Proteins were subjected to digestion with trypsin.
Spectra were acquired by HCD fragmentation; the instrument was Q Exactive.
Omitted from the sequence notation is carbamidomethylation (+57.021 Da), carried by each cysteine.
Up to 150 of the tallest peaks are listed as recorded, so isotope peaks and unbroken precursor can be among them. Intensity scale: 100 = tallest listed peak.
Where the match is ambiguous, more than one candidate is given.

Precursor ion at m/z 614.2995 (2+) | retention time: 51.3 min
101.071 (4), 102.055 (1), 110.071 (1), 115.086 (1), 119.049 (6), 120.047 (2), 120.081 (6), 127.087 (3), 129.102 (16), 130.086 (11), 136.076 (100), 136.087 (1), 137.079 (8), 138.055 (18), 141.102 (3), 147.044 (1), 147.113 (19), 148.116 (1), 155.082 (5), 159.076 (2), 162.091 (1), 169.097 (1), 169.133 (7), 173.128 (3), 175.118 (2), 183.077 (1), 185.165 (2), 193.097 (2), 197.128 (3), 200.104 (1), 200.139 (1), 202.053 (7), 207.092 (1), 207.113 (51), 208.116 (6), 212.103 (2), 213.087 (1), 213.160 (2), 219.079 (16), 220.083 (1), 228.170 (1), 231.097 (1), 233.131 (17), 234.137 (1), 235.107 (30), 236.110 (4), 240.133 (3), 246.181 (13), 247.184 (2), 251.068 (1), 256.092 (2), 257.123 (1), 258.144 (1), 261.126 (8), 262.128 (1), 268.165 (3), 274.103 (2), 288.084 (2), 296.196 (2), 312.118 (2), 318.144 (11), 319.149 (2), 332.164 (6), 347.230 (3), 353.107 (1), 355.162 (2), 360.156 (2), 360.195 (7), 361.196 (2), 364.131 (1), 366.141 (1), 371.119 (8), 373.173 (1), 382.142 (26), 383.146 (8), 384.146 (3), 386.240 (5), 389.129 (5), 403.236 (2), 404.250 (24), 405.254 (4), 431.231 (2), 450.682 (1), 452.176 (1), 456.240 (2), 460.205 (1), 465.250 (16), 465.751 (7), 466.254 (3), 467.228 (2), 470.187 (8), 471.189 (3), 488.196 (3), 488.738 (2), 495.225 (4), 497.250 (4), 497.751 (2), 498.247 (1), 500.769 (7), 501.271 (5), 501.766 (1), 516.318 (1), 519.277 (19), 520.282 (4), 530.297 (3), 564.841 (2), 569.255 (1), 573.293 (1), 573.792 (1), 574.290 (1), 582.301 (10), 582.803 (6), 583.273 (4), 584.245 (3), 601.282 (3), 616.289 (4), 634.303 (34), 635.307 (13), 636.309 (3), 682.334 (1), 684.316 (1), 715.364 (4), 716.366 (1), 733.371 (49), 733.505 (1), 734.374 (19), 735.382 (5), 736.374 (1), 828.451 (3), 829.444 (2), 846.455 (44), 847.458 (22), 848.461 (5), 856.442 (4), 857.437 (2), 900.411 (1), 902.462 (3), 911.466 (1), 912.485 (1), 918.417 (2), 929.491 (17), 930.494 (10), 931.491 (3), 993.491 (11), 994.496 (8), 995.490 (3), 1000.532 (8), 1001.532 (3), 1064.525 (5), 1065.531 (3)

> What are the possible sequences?
YAM(+15.99)LVDDGTVK
Confidence: very strong, 99%

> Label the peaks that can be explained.
129.10 (y1-H2O), 130.09 (y1-NH3), 136.08 (immonium Y), 137.08 (immonium Y 13C), 147.11 (y1), 148.12 (y1 13C), 159.08 (internal-GT), 185.17 (internal-LV-CO), 207.11 (a2), 208.12 (a2 13C), 213.16 (internal-LV), 219.08 (internal-AM(+15.99)), 220.08 (internal-AM(+15.99) 13C), 228.17 (y2-H2O), 233.13 (internal-M(+15.99)L-CO), 234.14 (internal-M(+15.99)L-CO 13C), 235.11 (b2), 236.11 (b2 13C), 240.13 (internal-GTV-H2O), 246.18 (y2), 247.18 (y2 13C), 256.09 (internal-DGT-H2O), 258.14 (internal-GTV), 261.13 (internal-M(+15.99)L), 262.13 (internal-M(+15.99)L 13C), 274.10 (internal-DGT), 288.08 (internal-DDG), 318.14 (b3-CH4SO), 319.15 (b3-CH4SO 13C), 332.16 (internal-AM(+15.99)L), 347.23 (y3), 360.20 (internal-M(+15.99)LV), 361.20 (internal-M(+15.99)LV 13C), 364.13 (b3-H2O), 373.17 (internal-DGTV), 382.14 (b3), 383.15 (b3 13C), 384.15 (b3 13C2), 386.24 (y4-H2O), 389.13 (internal-DDGT), 404.25 (y4), 405.25 (y4 13C), 431.23 (b4-CH4SO), 465.25 (y9-CH4SO(2+)), 465.75 (y9-CH4SO(2+) 13C), 466.25 (y9-CH4SO(2+) 13C2), 467.23 (a4), 488.74 (y9-NH3(2+)), 495.23 (b4), 497.25 (y9(2+)), 497.75 (y9(2+) 13C), 519.28 (y5), 520.28 (y5 13C), 530.30 (b5-CH4SO), 582.30 (prec-CH4SO(2+)), 582.80 (prec-CH4SO(2+) 13C), 616.29 (y6-H2O), 634.30 (y6), 635.31 (y6 13C), 636.31 (y6 13C2), 715.36 (y7-H2O), 716.37 (y7-H2O 13C), 733.37 (y7), 734.37 (y7 13C), 735.38 (y7 13C2), 828.45 (y8-H2O), 846.46 (y8), 847.46 (y8 13C), 848.46 (y8 13C2), 918.42 (b9-CH4SO), 929.49 (y9-CH4SO), 930.49 (y9-CH4SO 13C), 931.49 (y9-CH4SO 13C2), 993.49 (y9), 994.50 (y9 13C), 1000.53 (y10-CH4SO), 1001.53 (y10-CH4SO 13C), 1064.53 (y10), 1065.53 (y10 13C)

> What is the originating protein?
Glutaredoxin-dependent peroxiredoxin (D9Q98_003322, A0A9D4TSN2), residues 178 to 188.

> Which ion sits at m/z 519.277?
m/z 519.277: y5, the last 5 residues (DGTVK), charge 1+.

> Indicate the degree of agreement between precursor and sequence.
The m/z calculates to 614.2999, so the error is -0.7 ppm.